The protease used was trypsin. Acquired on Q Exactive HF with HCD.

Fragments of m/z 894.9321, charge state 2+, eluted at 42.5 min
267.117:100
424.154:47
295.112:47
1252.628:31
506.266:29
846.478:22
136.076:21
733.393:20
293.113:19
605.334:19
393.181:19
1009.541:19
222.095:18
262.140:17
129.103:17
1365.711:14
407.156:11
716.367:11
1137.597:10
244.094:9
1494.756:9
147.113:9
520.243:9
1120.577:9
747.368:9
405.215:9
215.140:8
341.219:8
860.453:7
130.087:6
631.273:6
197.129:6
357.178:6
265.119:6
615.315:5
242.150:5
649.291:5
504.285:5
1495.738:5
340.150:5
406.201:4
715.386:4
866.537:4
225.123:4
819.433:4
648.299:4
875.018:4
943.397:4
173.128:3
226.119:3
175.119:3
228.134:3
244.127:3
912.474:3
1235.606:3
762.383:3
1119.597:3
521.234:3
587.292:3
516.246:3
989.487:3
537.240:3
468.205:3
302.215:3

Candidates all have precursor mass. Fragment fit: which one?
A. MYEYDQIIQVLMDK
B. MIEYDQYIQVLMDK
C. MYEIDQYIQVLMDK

Option C, MYEIDQYIQVLMDK. Matched b and y fragment ions: 12 for A, 12 for B and 16 for C.

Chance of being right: 0.99
Peak labels: 147.113 [y1] | 262.140 [y2] | 393.181 [y3] | 506.266 [y4] | 605.334 [y5] | 733.393 [y6] | 846.478 [y7] | 1009.541 [y8] | 1137.597 [y9] | 1252.628 [y10] | 1365.711 [y11] | 1494.756 [y12] | 295.112 [b2] | 424.154 [b3] | 537.240 [b4] | 943.397 [b7] | 129.103 [y1-H2O] | 130.087 [y1-NH3] | 244.127 [y2-H2O] | 715.386 [y6-H2O] | 716.367 [y6-NH3] | 1119.597 [y9-H2O] | 1120.577 [y9-NH3] | 1235.606 [y10-NH3] | 267.117 [a2] | 228.134 [int(QV)] | 242.150 [int(IQ)] | 244.094 [int(DQ)] | 265.119 [int(YE-CO)] | 293.113 [int(YE)] | 341.219 [int(IQV)] | 357.178 [int(IDQ)] | 405.215 [int(QYI)] | 406.201 [int(YEI)] | 407.156 [int(DQY)] | 504.285 [int(YIQV)] | 520.243 [int(IDQY)] | 136.076 [imm Y]